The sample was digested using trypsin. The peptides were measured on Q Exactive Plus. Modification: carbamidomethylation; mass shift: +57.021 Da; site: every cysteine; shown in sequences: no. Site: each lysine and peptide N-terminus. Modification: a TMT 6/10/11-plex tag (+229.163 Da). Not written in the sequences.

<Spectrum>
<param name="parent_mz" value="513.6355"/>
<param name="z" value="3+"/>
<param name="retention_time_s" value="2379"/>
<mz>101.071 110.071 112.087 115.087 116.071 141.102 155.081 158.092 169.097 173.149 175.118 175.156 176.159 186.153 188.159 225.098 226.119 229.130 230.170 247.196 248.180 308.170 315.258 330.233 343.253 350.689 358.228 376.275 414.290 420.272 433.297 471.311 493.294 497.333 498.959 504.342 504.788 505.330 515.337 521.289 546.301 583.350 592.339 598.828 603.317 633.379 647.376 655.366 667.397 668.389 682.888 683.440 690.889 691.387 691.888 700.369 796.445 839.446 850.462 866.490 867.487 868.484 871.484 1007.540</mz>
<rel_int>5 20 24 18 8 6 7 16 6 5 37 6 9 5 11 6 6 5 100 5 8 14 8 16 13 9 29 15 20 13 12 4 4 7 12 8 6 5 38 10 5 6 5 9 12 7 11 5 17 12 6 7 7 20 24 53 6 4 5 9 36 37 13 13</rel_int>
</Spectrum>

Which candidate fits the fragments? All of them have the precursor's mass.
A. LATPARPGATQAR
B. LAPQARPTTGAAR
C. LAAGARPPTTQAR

Final answer: A, LATPARPGATQAR. b and y ions matched: 14 for A, 7 for B and 7 for C.

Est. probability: 0.99
Annotated peaks: y1 at 175.118 | y5 at 546.301 | y6 at 603.317 | y7 at 700.369 | y7²⁺ at 350.689 | y12²⁺ at 598.828 | b1 at 343.253 | b2 at 414.290 | b3 at 515.337 | b5 at 683.440 | b6²⁺ at 420.272 | b10²⁺ at 583.350 | b11²⁺ at 647.376 | b12²⁺ at 682.888 | y1-NH3 at 158.092 | y2-NH3 at 229.130 | y8-NH3 at 839.446 | y10-NH3 at 1007.540 | b3-H2O at 497.333 | a1 at 315.258 | int PGA at 226.119 | imm(Q) at 101.071 | imm(R-NH3) at 112.087 | cleaved tag at 230.170